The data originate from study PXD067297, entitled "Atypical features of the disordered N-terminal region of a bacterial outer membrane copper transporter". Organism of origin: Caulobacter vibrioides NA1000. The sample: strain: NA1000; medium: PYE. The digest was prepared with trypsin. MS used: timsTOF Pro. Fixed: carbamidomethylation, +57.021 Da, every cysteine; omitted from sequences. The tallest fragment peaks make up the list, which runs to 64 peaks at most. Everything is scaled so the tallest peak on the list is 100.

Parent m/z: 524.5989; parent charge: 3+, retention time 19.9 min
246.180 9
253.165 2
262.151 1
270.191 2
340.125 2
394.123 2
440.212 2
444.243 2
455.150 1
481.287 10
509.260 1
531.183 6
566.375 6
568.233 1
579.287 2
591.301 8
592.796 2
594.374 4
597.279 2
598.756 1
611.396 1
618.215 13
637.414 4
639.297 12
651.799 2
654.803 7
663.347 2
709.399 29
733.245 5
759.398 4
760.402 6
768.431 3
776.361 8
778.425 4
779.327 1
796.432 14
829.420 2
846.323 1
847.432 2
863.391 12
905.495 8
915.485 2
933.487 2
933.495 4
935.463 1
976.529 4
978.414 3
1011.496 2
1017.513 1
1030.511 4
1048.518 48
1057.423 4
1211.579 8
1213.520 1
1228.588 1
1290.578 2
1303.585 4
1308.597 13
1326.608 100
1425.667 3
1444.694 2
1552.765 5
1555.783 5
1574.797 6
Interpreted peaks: y2 246.180, y5 639.297, y6 776.361, y7 863.391, y8 978.414, y11^2 651.799, b2 270.191, b4 481.287, b5 594.374, b6 709.399, b7 796.432, b8 933.487, b9 1048.518, b10 1211.579, b11 1326.608, b12 1425.667, b2-17 253.165, b7-18 778.425, b8-18 915.485, b9-18 1030.511, b10-18^2 597.279, b11-18 1308.597, b11-18^2 654.803, a5 566.375, a7 768.431, a8 905.495, int DSH 340.125, int DYD 394.123, int PNID 440.212, int DSHD 455.150, int HDYD 531.183
Interpretation: LRPNIDSHDYDVK
Est. probability: 0.99
Lower-ranked matches: nothing close
Modified residues: none
Molecular formula: C68H106N20O23
Protein: Translation initiation factor IF-3 (infC, B8H312)
Residues: 95-107
Organism: Caulobacter vibrioides
Measured neutral mass: 1570.775 Da
Residues the ladder does not order: L1-R2, P3-N4